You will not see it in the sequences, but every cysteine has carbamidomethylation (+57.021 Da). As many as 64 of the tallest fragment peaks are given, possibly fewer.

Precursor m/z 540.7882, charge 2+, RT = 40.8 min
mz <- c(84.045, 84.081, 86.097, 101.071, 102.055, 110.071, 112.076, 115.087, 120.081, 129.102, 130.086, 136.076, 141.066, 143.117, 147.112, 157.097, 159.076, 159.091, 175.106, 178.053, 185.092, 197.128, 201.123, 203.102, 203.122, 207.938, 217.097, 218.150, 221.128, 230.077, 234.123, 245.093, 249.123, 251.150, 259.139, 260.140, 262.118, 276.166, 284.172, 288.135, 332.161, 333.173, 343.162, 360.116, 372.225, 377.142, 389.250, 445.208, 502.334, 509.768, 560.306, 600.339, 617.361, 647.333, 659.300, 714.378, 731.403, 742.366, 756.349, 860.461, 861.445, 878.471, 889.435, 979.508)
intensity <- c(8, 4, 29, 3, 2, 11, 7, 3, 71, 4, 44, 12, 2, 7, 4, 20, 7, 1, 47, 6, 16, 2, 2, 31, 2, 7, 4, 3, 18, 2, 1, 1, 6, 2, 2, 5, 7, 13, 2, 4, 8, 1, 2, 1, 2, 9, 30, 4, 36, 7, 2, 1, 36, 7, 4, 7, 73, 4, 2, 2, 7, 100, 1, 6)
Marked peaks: 276.166 -> y2, 389.250 -> y3, 502.334 -> y4, 617.361 -> y5, 731.403 -> y6, 878.471 -> y7, 203.102 -> b2, 259.139 -> y2-NH3, 372.225 -> y3-NH3, 600.339 -> y5-NH3, 714.378 -> y6-NH3, 860.461 -> y7-H2O, 861.445 -> y7-NH3, 185.092 -> b2-H2O, 332.161 -> b3-H2O, 889.435 -> b8-NH3, 175.106 -> a2, 221.128 -> internal TF-CO, 230.077 -> internal ND, 234.123 -> internal FN-CO, 249.123 -> internal TF, 262.118 -> internal FN, 343.162 -> internal NDI, 377.142 -> internal FND, 86.097 -> immonium L/I, 120.081 -> immonium F
Best candidate: TTFNDILTR (confident, 99%)
Modifications: none
Molecular formula: C47H77N13O16
Mass error: +0.7 ppm
Matched intensity: 72%
Backbone bonds with an ion: 6 of 8
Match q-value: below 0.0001

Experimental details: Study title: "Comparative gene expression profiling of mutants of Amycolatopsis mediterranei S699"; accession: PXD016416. Sample from Amycolatopsis mediterranei S699. Conditions of this sample: material: cells. The protease here was trypsin. Run on Q Exactive.